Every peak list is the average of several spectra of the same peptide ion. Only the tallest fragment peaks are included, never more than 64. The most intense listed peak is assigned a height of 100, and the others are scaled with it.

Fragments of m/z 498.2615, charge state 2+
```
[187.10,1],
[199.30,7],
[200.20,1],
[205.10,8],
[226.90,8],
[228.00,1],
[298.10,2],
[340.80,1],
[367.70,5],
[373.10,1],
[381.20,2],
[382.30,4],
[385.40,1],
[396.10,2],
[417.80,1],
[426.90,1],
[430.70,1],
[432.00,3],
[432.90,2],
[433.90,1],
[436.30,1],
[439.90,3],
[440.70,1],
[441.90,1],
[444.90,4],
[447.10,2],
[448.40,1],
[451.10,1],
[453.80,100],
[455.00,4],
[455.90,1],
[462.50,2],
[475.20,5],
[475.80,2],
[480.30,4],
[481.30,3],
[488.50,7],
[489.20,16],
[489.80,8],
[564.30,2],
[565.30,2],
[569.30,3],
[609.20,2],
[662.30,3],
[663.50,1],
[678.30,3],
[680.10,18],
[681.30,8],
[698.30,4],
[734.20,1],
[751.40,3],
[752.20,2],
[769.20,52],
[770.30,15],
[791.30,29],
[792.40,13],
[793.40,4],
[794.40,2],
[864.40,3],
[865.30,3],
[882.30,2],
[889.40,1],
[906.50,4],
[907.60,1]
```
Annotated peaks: [(199.30, "a(2)"), (205.10, "y(2)"), (453.80, "b(8)^2"), (489.20, "precursor-18^2"), (569.30, "y(5)"), (678.30, "b(6)"), (680.10, "y(6)-18"), (698.30, "y(6)"), (751.40, "y(7)-18"), (769.20, "y(7)"), (770.30, "y(7) M+1"), (791.30, "b(7)"), (792.40, "b(7) M+1"), (864.40, "y(8)-18"), (865.30, "y(8)-17"), (906.50, "b(8)"), (907.60, "b(8) M+1")]
Shortlist:
* LLAEHNLDA, probability 99%
Chemical formula: C43H70N12O15; Calculated mass: 994.5084 Da; Intensity explained: 70%; Source protein: Dihydrolipoyllysine-residue succinyltransferase component of 2-oxoglutarate dehydrogenase complex (sucB, P0AFG6); Position in protein: 121-129; Species: Escherichia coli; Order taken from the database: H5-N6

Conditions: Taxonomy: Escherichia coli. Method used for fragmentation: CID. Fragment masses are of low resolution, good to about 0.5 m/z.